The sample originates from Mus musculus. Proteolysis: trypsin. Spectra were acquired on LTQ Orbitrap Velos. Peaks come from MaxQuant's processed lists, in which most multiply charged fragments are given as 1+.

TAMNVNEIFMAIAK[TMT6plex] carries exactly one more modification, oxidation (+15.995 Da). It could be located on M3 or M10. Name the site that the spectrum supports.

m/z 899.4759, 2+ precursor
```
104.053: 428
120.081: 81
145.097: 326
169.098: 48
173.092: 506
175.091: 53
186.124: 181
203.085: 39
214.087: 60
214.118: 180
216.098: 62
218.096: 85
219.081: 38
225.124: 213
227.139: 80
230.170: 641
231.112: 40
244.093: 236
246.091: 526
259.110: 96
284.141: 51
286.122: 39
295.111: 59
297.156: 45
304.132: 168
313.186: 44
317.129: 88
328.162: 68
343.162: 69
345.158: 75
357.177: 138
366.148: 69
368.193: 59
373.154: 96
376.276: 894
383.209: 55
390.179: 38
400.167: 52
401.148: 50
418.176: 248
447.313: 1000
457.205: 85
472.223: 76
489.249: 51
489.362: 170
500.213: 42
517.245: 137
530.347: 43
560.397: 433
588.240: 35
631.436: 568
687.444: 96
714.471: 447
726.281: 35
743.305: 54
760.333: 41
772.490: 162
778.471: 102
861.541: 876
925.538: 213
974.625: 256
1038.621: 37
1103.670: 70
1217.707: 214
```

What is seen for b3 at 304.132, b4 at 418.176 and y6 at 925.538 fits M10 and does not fit M3. M10 carries the modification: TAMNVNEIFM[Oxidation]AIAK[TMT6plex].

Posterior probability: 0.99
Peak assignments: 104.053 imm M | 120.081 imm F | 145.097 a2 | 173.092 b2 | 175.091 int AM-CO | 186.124 int NV-CO | 203.085 int AM | 214.118 int NV | 216.098 int NE-CO | 218.096 int MN-CO | 219.081 int M[Oxidation]A | 230.170 whole tag | 244.093 int NE | 246.091 int MN | 286.122 b3-H2O | 295.111 int FM[Oxidation] | 304.132 b3 | 317.129 int AMN | 328.162 int NVN | 343.162 int VNE | 345.158 int MNV | 357.177 int NEI | 366.148 int FM[Oxidation]A | 376.276 y1 | 390.179 a4 | 400.167 b4-H2O | 401.148 b4-NH3 | 418.176 b4 | 447.313 y2 | 457.205 int NVNE | 489.249 a5 | 500.213 b5-NH3 | 517.245 b5 | 560.397 y3 | 631.436 y4 | 714.471 y5-CH4SO | 743.305 b7-NH3 | 760.333 b7 | 778.471 y5 | 861.541 y6-CH4SO | 925.538 y6 | 974.625 y7-CH4SO | 1038.621 y7 | 1103.670 y8-CH4SO | 1217.707 y9-CH4SO